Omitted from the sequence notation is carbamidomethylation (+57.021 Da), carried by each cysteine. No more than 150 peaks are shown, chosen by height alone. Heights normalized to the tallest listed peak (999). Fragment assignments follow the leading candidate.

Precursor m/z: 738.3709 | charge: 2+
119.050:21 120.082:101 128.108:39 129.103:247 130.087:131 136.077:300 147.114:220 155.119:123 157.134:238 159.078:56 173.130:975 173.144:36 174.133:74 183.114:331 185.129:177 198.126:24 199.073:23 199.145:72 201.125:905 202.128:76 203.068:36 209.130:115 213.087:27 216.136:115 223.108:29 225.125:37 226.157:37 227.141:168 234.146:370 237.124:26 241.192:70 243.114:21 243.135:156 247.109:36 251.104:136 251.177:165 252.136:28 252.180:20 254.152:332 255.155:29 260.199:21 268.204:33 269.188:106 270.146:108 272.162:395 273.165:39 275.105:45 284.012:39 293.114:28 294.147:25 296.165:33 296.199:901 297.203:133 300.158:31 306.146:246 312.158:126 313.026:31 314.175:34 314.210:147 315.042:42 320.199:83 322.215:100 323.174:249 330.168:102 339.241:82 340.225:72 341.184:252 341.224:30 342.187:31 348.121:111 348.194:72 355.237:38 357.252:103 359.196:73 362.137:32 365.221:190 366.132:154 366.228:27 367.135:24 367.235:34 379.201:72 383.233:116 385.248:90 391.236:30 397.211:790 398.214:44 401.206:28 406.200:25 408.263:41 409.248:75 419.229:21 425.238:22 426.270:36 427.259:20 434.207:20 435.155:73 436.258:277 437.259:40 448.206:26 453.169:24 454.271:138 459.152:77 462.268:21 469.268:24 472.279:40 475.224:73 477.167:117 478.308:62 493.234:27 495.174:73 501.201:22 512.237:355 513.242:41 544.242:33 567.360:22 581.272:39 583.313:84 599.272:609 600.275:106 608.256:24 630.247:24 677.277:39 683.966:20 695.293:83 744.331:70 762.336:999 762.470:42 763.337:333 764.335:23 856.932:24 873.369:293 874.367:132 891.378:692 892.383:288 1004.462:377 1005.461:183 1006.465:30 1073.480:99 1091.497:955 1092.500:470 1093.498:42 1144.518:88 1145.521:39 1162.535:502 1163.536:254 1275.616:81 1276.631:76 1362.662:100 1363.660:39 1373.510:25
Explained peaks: {"147.11": "y1", "234.15": "y2", "397.21": "y3", "512.24": "y4", "599.27": "y5", "762.34": "y6", "891.38": "y7", "1004.46": "y8", "1091.50": "y9", "1162.54": "y10", "1275.62": "y11", "1362.66": "y12", "201.13": "b2", "314.21": "b3", "385.25": "b4", "472.28": "b5", "129.10": "y1-H2O", "130.09": "y1-NH3", "216.14": "y2-H2O", "379.20": "y3-H2O", "744.33": "y6-H2O", "873.37": "y7-H2O", "1073.48": "y9-H2O", "1144.52": "y10-H2O", "183.11": "b2-H2O", "296.20": "b3-H2O", "367.24": "b4-H2O", "454.27": "b5-H2O", "173.13": "a2", "357.25": "a4", "157.13": "int(LA-CO)", "159.08": "int(AS)", "185.13": "int(LA)", "203.07": "int(SD)", "223.11": "int(YS-CO)", "225.13": "int(LE-H2O)", "243.14": "int(LE)", "251.10": "int(YS)", "254.15": "int(SLA-H2O)", "272.16": "int(SLA)", "275.11": "int(EY-H2O)", "293.11": "int(EY)", "312.16": "int(SLE-H2O)", "330.17": "int(SLE)", "348.12": "int(YSD-H2O)", "359.20": "int(SLAS)", "366.13": "int(YSD)", "401.21": "int(ASLE)", "406.20": "int(LEY)", "493.23": "int(SLEY)", "495.17": "int(EYSD)", "136.08": "imm(Y)", "174.13": "a2 13C", "202.13": "b2 13C", "255.16": "int(SLA-H2O) 13C", "273.17": "int(SLA) 13C", "297.20": "b3-H2O 13C", "367.14": "int(YSD) 13C", "398.21": "y3 13C", "513.24": "y4 13C", "600.28": "y5 13C", "763.34": "y6 13C", "764.34": "y6 13C2", "874.37": "y7-H2O 13C", "892.38": "y7 13C", "1005.46": "y8 13C", "1006.47": "y8 13C2", "1092.50": "y9 13C", "1093.50": "y9 13C2", "1145.52": "y10-H2O 13C", "1163.54": "y10 13C", "1363.66": "y12 13C"}
Likeliest peptide: ISLASLEYSDYSK, almost certain
From protein: Translation initiation factor eIF2B subunit alpha (EIF2B1, Q14232); Residues: 76-88; Taxon: Homo sapiens

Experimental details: Material from Homo sapiens was analysed. Acquired with HCD fragmentation.